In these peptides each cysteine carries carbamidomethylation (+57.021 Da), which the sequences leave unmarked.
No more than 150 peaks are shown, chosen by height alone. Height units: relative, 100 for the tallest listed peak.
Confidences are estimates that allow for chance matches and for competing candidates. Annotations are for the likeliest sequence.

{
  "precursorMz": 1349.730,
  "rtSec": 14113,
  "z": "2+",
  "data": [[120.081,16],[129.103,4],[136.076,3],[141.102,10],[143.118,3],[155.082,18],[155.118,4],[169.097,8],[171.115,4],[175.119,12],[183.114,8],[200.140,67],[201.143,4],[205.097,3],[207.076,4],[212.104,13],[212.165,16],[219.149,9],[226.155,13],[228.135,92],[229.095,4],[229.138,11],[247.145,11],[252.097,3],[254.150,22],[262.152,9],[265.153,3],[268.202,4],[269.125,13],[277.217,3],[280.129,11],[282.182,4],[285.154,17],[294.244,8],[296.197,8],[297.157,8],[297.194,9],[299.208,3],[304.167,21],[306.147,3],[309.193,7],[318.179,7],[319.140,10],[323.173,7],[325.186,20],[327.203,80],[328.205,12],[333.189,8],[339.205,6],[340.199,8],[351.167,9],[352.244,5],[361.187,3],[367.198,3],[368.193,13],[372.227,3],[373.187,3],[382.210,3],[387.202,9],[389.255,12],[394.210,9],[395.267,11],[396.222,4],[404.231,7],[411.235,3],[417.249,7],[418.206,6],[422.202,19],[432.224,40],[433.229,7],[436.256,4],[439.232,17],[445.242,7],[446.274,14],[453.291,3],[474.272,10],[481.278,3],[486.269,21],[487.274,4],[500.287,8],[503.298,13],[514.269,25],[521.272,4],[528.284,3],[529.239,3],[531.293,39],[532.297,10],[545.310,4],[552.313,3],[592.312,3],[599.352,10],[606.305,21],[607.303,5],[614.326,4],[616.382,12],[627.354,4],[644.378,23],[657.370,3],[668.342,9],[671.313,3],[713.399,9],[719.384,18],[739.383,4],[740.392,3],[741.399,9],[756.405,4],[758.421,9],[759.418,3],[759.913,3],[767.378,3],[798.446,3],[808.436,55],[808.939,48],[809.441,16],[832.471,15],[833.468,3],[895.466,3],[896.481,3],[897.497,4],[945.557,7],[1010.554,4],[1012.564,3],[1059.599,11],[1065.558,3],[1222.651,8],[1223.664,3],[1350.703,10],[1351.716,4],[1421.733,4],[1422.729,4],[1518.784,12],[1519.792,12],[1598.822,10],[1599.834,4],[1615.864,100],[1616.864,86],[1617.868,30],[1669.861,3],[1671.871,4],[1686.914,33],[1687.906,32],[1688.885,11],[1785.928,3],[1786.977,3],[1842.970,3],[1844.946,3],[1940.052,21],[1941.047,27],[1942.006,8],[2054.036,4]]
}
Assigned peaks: imm F at 120.08 | imm Y at 136.08 | internal-AP-CO at 141.10 | internal-GI-CO at 143.12 | internal-PG at 155.08 | internal-AP at 169.10 | internal-GI at 171.12 | y1 at 175.12 | a2 at 200.14 | a2+i at 201.14 | internal-FG at 205.10 | internal-NP at 212.10 | internal-VF-CO at 219.15 | b2 at 228.14 | b2+i at 229.14 | internal-VF at 247.15 | internal-PGV at 254.15 | y2 at 262.15 | internal-NPG at 269.13 | internal-GIN at 285.15 | internal-PAGA at 297.16 | a3 at 299.21 | internal-VFG at 304.17 | b3-H2O at 309.19 | internal-FGI at 318.18 | internal-PPAG at 323.17 | internal-INP at 325.19 | b3 at 327.20 | b3+i at 328.21 | y3 at 333.19 | internal-NPGV at 368.19 | internal-GINP at 382.21 | internal-PPAGA at 394.21 | internal-IVFG at 417.25 | internal-FGIN at 432.22 | internal-FGIN+i at 433.23 | y4 at 446.27 | b4 at 474.27 | internal-LLLC at 500.29 | a5 at 503.30 | b5-NH3 at 514.27 | b5 at 531.29 | b5+i at 532.30 | y5 at 606.31 | y5+i at 607.30 | a6 at 616.38 | b6-NH3 at 627.35 | b6 at 644.38 | y6 at 719.38 | b7-NH3 at 741.40 | b7 at 758.42 | b7+i at 759.42 | y14²⁺ at 759.91 | y15²⁺ at 808.44 | y15²⁺+i at 808.94 | y15²⁺+2i at 809.44 | y7 at 832.47 | y7+i at 833.47 | b9-NH3 at 895.47 | y8 at 945.56 | y9 at 1059.60 | y10 at 1222.65 | y10+i at 1223.66 | y15-NH3 at 1598.82 | y15-NH3+i at 1599.83 | y15 at 1615.86 | y15+i at 1616.86 | y15+2i at 1617.87 | y16-NH3 at 1669.86 | y16 at 1686.91 | y16+i at 1687.91 | y19 at 1940.05 | y19+i at 1941.05
Suggested sequence: NIVFGINPGVAPPAGAYNLLLCLASR with an M+1 precursor
Certainty: 0.90
Mods: only the fixed ones
Elemental formula: C123H197N33O33S
Backbone bonds with an ion: 19 of 25
Taxon: Homo sapiens
Neutral mass: 2697.445 Da (M+1 peak)

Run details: The biological source of the sample is Homo sapiens. The protein sample was treated with trypsin for digestion. Acquired with HCD fragmentation.